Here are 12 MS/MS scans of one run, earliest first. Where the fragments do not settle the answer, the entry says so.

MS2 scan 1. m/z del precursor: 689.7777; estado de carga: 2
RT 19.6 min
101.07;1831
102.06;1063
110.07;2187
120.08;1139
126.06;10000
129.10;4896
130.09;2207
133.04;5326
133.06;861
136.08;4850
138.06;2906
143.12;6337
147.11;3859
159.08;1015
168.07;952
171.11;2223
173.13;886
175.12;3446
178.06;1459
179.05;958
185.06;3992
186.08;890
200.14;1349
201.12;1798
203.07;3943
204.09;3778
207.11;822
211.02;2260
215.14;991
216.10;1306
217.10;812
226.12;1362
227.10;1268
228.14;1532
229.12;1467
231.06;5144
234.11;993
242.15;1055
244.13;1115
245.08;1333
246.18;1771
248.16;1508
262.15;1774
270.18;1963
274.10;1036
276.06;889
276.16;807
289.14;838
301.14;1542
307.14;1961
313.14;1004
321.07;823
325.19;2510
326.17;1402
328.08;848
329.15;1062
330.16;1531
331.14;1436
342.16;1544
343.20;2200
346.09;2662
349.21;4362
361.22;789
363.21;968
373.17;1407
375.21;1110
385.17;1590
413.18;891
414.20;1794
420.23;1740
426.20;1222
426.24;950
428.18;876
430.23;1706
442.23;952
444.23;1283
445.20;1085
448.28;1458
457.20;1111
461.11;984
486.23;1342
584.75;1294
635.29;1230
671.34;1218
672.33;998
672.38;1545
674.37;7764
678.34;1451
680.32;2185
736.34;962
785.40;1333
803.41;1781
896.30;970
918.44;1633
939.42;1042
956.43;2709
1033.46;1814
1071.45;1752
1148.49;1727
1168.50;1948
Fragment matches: 102.06 -> imm. E, 129.10 -> y1-H2O, 130.09 -> y1-NH3, 147.11 -> y1, 203.07 -> a2, 231.06 -> b2, 248.16 -> y2, 326.17 -> int PEV, 328.08 -> b3-H2O, 330.16 -> int EVT, 346.09 -> b3, 349.21 -> y3, 448.28 -> y4, 461.11 -> b4, 674.37 -> y6, 785.40 -> y7-H2O, 803.41 -> y7, 918.44 -> y8, 1033.46 -> y9, 1148.49 -> y10
Peptide: DDDDDEPEVTTK
Probability correct: 0.99

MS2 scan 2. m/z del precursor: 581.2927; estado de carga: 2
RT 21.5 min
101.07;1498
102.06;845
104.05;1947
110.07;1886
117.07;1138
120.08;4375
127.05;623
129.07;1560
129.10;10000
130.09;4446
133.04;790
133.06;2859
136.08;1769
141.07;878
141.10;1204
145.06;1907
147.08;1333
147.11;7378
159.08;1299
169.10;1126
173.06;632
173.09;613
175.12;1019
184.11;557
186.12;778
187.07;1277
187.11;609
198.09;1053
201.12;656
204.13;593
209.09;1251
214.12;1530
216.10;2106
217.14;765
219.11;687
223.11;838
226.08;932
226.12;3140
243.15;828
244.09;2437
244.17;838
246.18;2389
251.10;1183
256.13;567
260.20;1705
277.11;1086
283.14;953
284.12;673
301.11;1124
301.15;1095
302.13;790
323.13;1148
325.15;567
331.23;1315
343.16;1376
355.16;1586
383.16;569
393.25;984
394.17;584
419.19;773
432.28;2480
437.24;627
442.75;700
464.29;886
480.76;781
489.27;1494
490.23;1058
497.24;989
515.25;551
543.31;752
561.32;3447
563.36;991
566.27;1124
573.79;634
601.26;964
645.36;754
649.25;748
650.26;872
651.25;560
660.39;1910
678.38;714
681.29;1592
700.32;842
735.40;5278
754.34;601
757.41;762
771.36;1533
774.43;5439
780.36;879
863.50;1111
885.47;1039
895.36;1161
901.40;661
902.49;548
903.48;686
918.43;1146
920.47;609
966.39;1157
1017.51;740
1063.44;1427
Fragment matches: 101.07 -> imm. Q, 102.06 -> imm. E, 117.07 -> a2, 127.05 -> b2-H2O, 129.10 -> y1-H2O, 130.09 -> y1-NH3, 145.06 -> b2, 147.11 -> y1, 260.20 -> y2, 284.12 -> int ETA-H2O, 301.11 -> int GN(+0.98)Q, 302.13 -> int ETA, 325.15 -> int NVE-H2O, 331.23 -> y3, 343.16 -> int NVE, 432.28 -> y4, 442.75 -> y8-H2O++, 543.31 -> y5-H2O, 561.32 -> y5, 601.26 -> b6, 660.39 -> y6, 757.41 -> y7-NH3, 774.43 -> y7, 885.47 -> y8-NH3, 902.49 -> y8, 1017.51 -> y9
Peptide: SGN(+0.98)QNVETALK
Probability correct: 0.80
Other candidates: SGNQ(+0.98)NVETALK (0.20)
The doubt is over which residue is modified.

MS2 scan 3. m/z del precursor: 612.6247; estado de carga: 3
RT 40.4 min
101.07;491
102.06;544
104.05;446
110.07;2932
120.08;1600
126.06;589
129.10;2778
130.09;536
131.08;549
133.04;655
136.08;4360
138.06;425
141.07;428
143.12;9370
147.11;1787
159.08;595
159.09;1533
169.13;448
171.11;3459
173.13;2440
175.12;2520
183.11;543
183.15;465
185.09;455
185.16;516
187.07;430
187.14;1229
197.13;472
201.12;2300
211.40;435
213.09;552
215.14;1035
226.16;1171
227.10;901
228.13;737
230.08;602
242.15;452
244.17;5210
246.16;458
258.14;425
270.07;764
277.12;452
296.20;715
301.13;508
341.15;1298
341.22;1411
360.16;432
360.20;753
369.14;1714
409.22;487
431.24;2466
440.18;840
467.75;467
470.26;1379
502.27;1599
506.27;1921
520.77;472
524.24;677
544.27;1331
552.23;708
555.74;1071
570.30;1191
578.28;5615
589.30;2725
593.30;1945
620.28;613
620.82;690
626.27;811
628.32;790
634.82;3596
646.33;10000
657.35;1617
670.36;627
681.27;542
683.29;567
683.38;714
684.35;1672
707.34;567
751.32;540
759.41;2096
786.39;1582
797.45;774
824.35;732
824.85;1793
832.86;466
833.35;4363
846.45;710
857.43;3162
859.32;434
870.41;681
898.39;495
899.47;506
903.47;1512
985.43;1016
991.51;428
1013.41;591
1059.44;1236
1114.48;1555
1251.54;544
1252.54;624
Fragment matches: 133.04 -> imm. C(cam), 173.13 -> a2, 175.12 -> y1, 183.11 -> b2-H2O, 201.12 -> b2, 228.13 -> int LGG, 230.08 -> int GGD, 246.16 -> y2, 258.14 -> int SLG, 296.20 -> b3-H2O, 360.20 -> y3, 431.24 -> y4, 502.27 -> y5, 589.30 -> y6, 628.32 -> y7-H2O, 646.33 -> y7, 759.41 -> y8, 899.47 -> y10-H2O, 1059.44 -> b11-H2O
Peptide: ISLGGDTC(+57.02)DGTLGSAANAR
Probability correct: 0.99

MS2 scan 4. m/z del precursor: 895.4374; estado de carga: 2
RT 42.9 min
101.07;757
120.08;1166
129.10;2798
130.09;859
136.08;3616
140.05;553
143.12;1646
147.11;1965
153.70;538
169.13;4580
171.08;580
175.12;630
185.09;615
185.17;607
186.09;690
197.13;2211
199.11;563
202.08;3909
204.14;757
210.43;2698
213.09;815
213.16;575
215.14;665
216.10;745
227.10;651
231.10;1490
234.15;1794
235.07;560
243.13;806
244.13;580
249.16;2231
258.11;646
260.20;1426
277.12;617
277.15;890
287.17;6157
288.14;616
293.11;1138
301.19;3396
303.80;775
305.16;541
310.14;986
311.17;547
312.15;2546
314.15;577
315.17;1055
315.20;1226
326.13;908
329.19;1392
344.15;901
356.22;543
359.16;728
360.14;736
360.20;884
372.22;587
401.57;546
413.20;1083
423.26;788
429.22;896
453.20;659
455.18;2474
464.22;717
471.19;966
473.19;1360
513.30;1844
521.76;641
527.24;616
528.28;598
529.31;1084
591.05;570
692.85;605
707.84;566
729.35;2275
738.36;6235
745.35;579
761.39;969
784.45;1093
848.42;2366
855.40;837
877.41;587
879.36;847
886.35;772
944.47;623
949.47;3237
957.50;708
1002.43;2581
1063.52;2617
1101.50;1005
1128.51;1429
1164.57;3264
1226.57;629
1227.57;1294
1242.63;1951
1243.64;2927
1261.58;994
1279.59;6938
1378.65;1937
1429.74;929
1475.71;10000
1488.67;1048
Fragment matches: 175.12 -> y1, 202.08 -> b3, 287.17 -> a4, 312.15 -> int PVD, 315.17 -> b4, 329.19 -> y3, 413.20 -> int PVDT, 527.24 -> int PVDTN, 529.31 -> y5, 729.35 -> y14-H2O++, 738.36 -> y14++, 761.39 -> y7, 848.42 -> y8, 949.47 -> y9, 1063.52 -> y10, 1164.57 -> y11, 1261.58 -> b13, 1279.59 -> y12, 1378.65 -> y13, 1475.71 -> y14
Peptide: SGGIPVDTNTSTMTVGPR
Probability correct: 0.99

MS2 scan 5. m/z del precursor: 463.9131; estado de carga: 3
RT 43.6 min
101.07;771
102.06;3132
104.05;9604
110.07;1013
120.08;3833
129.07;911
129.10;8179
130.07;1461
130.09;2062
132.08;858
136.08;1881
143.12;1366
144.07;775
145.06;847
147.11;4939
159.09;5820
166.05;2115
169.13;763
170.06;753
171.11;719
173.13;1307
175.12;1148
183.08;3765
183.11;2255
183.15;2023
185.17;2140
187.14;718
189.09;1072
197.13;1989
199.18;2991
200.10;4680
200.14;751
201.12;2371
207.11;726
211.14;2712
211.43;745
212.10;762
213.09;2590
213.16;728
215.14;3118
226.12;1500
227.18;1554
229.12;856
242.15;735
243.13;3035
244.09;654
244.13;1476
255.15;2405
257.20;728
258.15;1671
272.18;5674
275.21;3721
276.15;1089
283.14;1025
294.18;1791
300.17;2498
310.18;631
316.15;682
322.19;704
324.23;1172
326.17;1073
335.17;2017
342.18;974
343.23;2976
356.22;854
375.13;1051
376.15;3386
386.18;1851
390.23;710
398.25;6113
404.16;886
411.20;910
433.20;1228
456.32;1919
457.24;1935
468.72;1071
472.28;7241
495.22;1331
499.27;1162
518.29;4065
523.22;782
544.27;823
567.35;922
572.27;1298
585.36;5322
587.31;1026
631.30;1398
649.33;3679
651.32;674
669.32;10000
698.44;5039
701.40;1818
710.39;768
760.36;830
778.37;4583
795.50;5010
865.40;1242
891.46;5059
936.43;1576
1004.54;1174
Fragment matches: 101.07 -> imm. Q, 102.06 -> imm. E, 104.05 -> imm. M, 129.10 -> y1-H2O, 130.09 -> y1-NH3, 147.11 -> y1, 159.09 -> imm. W, 183.08 -> b2-NH3, 200.10 -> b2, 244.09 -> int GAD, 257.20 -> y2-H2O, 275.21 -> y2, 356.22 -> int LLE, 375.13 -> int MGAD, 386.18 -> b3, 390.23 -> y3, 499.27 -> b4, 518.29 -> y5, 587.31 -> y10-NH3++, 649.33 -> y6, 760.36 -> y7-H2O, 778.37 -> y7, 891.46 -> y8, 1004.54 -> y9
Peptide: AQWLLEMGADKK
Probability correct: 0.99

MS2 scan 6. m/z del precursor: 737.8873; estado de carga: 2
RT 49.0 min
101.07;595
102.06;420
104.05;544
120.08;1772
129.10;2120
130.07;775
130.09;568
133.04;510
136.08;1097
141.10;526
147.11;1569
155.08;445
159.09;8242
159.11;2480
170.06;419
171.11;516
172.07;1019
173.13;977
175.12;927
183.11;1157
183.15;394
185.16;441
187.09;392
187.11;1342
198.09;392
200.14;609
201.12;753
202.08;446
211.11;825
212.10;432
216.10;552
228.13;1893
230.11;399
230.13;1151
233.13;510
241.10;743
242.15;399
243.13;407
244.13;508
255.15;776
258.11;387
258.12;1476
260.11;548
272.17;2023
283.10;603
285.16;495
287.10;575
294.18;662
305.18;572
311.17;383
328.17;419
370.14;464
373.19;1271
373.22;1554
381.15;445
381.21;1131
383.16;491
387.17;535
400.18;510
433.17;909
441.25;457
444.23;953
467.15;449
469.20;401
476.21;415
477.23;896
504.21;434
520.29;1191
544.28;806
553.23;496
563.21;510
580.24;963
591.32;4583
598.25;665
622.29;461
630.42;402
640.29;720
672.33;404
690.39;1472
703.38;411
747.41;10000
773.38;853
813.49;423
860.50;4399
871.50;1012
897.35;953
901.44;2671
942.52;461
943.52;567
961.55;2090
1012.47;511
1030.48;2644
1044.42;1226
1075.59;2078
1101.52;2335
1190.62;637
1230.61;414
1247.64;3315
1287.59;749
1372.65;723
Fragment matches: 120.08 -> imm. F, 175.12 -> y1, 200.14 -> a2, 211.11 -> b2-NH3, 228.13 -> b2, 255.15 -> y2-NH3, 272.17 -> y2, 285.16 -> b3, 287.10 -> int NGD, 373.22 -> y3, 383.16 -> b4-NH3, 400.18 -> b4, 520.29 -> y4, 591.32 -> y5, 598.25 -> b6-NH3, 690.39 -> y6, 747.41 -> y7, 860.50 -> y8, 961.55 -> y9, 1075.59 -> y10, 1190.62 -> y11, 1230.61 -> y12-NH3, 1247.64 -> y12
Peptide: LNGDNTLGVAFTPR
Probability correct: 0.99

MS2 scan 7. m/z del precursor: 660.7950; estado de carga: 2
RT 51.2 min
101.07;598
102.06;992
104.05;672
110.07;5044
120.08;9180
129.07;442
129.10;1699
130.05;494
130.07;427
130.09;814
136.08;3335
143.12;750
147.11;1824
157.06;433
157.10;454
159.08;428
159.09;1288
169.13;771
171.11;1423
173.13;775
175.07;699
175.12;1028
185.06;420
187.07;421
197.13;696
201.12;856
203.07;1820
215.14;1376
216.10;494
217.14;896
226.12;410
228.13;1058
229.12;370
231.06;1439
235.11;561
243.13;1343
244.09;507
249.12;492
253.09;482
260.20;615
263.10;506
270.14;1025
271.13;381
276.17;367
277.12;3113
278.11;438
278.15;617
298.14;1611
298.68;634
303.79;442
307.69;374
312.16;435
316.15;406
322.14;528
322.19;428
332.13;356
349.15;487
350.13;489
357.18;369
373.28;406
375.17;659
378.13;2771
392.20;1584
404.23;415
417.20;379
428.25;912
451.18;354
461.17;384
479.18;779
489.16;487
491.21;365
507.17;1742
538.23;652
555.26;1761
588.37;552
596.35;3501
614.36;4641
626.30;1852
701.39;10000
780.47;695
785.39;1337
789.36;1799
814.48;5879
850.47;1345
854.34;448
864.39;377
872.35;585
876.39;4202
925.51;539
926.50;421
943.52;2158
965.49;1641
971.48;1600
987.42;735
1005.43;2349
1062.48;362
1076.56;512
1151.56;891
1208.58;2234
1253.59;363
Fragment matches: 102.06 -> imm. E, 104.05 -> imm. M, 129.10 -> y1-H2O, 130.09 -> y1-NH3, 136.08 -> imm. Y, 147.11 -> y1, 175.07 -> a2, 185.06 -> b2-H2O, 203.07 -> b2, 278.15 -> y2, 298.14 -> b3-H2O, 316.15 -> b3, 322.14 -> int SYA, 349.15 -> int AYN, 375.17 -> y3-NH3, 392.20 -> y3, 417.20 -> int SLES, 451.18 -> int ESYA, 538.23 -> y4-NH3, 555.26 -> y4, 626.30 -> y5, 789.36 -> y6, 876.39 -> y7, 987.42 -> y8-H2O, 1005.43 -> y8
Peptide: N(+0.98)SLESYAYNMK
Probability correct: 0.98

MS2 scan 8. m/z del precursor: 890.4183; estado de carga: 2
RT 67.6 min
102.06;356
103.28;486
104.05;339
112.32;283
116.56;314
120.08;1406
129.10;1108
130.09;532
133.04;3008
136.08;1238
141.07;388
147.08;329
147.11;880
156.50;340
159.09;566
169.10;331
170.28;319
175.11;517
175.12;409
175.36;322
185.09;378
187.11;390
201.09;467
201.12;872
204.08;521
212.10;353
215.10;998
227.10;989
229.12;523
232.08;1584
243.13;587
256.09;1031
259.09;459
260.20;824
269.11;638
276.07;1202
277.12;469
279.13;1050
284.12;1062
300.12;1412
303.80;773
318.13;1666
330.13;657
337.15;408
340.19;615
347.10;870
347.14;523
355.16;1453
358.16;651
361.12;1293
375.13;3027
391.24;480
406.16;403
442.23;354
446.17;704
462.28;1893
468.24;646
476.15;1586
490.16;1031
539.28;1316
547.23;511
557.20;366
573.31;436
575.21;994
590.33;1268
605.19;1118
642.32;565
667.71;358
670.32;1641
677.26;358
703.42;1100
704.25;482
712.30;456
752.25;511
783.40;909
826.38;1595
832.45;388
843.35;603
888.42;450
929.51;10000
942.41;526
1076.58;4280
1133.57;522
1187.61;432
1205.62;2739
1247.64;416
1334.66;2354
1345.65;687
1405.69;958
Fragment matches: 102.06 -> imm. E, 104.05 -> imm. M, 120.08 -> imm. F, 129.10 -> y1-H2O, 130.09 -> y1-NH3, 133.04 -> imm. C(cam), 147.11 -> y1, 187.11 -> a2, 201.09 -> int AE, 204.08 -> int C(+57.02)A-CO, 215.10 -> b2, 227.10 -> int PE, 232.08 -> int C(+57.02)A, 243.13 -> int EI, 259.09 -> int EE, 260.20 -> y2, 276.07 -> int DC(+57.02), 277.12 -> int EF, 330.13 -> int AEE, 340.19 -> int PEI, 347.10 -> int DC(+57.02)A, 347.14 -> a3, 361.12 -> int C(+57.02)AE, 375.13 -> b3, 391.24 -> y3, 406.16 -> int EEF, 446.17 -> b4, 462.28 -> y4, 468.24 -> int PEIQ, 476.15 -> int DC(+57.02)AE, 490.16 -> int C(+57.02)AEE, 539.28 -> int PEIQA, 557.20 -> b5-H2O, 573.31 -> y5-NH3, 575.21 -> b5, 590.33 -> y5, 670.32 -> int PEIQAM, 703.42 -> y6, 704.25 -> b6, 832.45 -> y7, 929.51 -> y8, 1076.58 -> y9, 1187.61 -> y10-H2O, 1205.62 -> y10, 1334.66 -> y11, 1405.69 -> y12
Peptide: VDC(+57.02)AEEFPEIQAMIK
Probability correct: 0.99

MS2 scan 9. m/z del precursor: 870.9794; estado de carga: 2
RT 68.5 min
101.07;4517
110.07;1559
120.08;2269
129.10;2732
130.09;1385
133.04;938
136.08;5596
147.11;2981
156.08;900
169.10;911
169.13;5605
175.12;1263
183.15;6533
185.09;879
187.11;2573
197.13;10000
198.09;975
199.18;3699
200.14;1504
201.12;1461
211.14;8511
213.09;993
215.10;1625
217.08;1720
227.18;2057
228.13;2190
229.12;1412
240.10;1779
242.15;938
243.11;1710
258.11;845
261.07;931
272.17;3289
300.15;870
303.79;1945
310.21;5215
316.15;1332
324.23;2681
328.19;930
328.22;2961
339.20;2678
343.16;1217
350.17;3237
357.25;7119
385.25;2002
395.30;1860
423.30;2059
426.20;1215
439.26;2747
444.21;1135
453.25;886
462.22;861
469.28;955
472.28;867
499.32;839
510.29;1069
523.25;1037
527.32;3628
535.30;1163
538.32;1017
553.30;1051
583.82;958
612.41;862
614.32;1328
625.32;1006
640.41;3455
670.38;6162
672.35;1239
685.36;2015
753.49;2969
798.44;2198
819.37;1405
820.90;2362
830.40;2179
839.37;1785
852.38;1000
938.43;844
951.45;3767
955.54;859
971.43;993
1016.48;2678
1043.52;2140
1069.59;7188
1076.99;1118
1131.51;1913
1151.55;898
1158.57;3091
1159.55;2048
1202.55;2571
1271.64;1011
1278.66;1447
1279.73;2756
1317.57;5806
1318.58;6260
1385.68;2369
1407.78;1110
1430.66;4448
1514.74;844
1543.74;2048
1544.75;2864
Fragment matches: 101.07 -> imm. Q, 200.14 -> b2, 217.08 -> y2-H2O, 316.15 -> y3-H2O, 444.21 -> y4-H2O, 462.22 -> y4, 469.28 -> b9-H2O++, 499.32 -> a5, 510.29 -> b5-NH3, 527.32 -> b5, 535.30 -> b10++, 583.82 -> b11++, 612.41 -> a6, 640.41 -> b6, 672.35 -> y6, 753.49 -> b7, 955.54 -> b9, 971.43 -> y9-NH3, 1069.59 -> b10, 1279.73 -> b12, 1407.78 -> b13
Peptide: KADLVILSDNPLQVDT
Probability correct: 0.90

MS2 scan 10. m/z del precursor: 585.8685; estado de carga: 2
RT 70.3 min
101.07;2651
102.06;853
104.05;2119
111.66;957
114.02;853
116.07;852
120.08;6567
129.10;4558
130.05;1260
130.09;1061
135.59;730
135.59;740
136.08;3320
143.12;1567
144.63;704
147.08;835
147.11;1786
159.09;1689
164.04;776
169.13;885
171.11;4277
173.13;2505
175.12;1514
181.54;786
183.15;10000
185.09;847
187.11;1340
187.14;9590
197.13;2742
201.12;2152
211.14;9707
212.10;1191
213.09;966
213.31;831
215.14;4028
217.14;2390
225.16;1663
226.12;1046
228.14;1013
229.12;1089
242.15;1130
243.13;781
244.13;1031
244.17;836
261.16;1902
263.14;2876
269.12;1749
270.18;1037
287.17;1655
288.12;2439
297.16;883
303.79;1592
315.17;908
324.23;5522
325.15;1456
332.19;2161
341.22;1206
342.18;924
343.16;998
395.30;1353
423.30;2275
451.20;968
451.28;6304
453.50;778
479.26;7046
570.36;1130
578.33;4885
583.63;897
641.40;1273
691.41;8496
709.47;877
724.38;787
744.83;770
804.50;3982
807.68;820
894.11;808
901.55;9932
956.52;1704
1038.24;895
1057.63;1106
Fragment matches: 120.08 -> imm. F, 129.10 -> y1-H2O, 130.09 -> y1-NH3, 143.12 -> a2, 147.11 -> y1, 171.11 -> b2, 244.13 -> y2-NH3, 261.16 -> y2, 270.18 -> b3, 315.17 -> y3-NH3, 324.23 -> int PLL, 332.19 -> y3, 423.30 -> int VPLL, 451.28 -> y8++, 479.26 -> y4, 570.36 -> int PLLVF, 578.33 -> y5, 641.40 -> int PLLVFA, 691.41 -> y6, 804.50 -> y7, 901.55 -> y8, 1057.63 -> y10
Peptide: LGVPLLVFANK
Probability correct: 0.99

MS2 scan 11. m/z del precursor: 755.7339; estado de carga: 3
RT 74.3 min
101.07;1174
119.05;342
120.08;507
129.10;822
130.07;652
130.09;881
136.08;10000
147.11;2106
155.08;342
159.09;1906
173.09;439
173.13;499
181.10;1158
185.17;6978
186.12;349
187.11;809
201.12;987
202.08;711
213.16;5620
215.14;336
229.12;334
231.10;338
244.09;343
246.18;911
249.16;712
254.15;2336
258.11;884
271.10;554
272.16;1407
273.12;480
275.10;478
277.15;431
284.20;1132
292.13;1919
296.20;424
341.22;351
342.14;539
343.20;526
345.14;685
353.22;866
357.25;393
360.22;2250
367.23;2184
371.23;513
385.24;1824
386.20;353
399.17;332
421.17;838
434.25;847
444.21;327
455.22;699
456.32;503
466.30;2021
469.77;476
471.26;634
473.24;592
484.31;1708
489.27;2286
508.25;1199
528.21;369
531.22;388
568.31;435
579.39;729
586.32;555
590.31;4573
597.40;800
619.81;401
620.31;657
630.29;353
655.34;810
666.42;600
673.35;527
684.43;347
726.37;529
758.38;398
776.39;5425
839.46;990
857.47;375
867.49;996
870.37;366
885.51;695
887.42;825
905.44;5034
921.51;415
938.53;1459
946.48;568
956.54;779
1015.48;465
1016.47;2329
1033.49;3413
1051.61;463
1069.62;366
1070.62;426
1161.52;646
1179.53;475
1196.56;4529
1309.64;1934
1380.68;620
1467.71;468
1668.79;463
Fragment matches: 129.10 -> y1-H2O, 130.09 -> y1-NH3, 136.08 -> imm. Y, 147.11 -> y1, 155.08 -> int AT-H2O, 159.09 -> imm. W, 173.09 -> int AT, 173.13 -> int TV-CO, 185.17 -> a2, 201.12 -> int TV, 202.08 -> int SN, 213.16 -> b2, 229.12 -> int VE, 244.09 -> int EN, 246.18 -> y2, 249.16 -> int LY-CO, 254.15 -> int VAT-H2O, 272.16 -> int VAT, 273.12 -> int NSA, 277.15 -> int LY, 284.20 -> b3, 343.20 -> y3-NH3, 357.25 -> a4, 360.22 -> y3, 367.23 -> b4-H2O, 371.23 -> int VATV, 385.24 -> b4, 386.20 -> int NSAL, 456.32 -> a5, 466.30 -> b5-H2O, 471.26 -> y4-H2O, 484.31 -> b5, 489.27 -> y4, 579.39 -> b6-H2O, 597.40 -> b6, 666.42 -> b7-H2O, 684.43 -> b7, 867.49 -> b9-H2O, 885.51 -> b9, 938.53 -> b10-H2O, 956.54 -> b10, 1015.48 -> y8-NH3, 1051.61 -> b11-H2O, 1069.62 -> b11, 1070.62 -> b11 13C
Peptide: IVATVLSNSALYQ(+0.98)EWVENVK isolated at M+1
Probability correct: 0.85

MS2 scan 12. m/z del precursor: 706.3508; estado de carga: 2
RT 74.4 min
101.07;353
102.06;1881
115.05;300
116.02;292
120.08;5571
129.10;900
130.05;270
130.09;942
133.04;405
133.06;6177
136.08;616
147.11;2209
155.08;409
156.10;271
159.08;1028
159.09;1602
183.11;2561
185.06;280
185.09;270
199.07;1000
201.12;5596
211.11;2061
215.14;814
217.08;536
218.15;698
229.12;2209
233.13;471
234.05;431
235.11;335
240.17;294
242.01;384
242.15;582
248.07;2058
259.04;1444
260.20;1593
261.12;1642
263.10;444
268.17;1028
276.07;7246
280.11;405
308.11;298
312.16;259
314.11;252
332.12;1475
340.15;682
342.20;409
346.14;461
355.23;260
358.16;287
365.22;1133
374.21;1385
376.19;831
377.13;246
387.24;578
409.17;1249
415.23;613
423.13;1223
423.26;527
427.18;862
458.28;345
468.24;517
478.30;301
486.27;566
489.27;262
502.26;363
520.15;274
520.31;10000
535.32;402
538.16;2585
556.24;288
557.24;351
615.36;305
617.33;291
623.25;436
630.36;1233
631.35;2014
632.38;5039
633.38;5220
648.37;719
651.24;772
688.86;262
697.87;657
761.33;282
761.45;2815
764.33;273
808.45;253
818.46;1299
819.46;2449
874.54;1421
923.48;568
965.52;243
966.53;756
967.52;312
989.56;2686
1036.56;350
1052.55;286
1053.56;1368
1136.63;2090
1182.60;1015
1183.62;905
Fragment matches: no assignments
Peptide: no reliable match

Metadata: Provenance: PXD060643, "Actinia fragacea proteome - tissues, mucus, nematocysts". The biological material was derived from Actinia fragacea. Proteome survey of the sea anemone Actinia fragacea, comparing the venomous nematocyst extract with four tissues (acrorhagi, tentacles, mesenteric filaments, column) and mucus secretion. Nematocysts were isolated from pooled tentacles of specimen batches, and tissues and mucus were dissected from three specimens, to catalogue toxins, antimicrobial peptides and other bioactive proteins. The enzyme used for digestion was trypsin. Instrument: Q Exactive HF (fragmentation by HCD).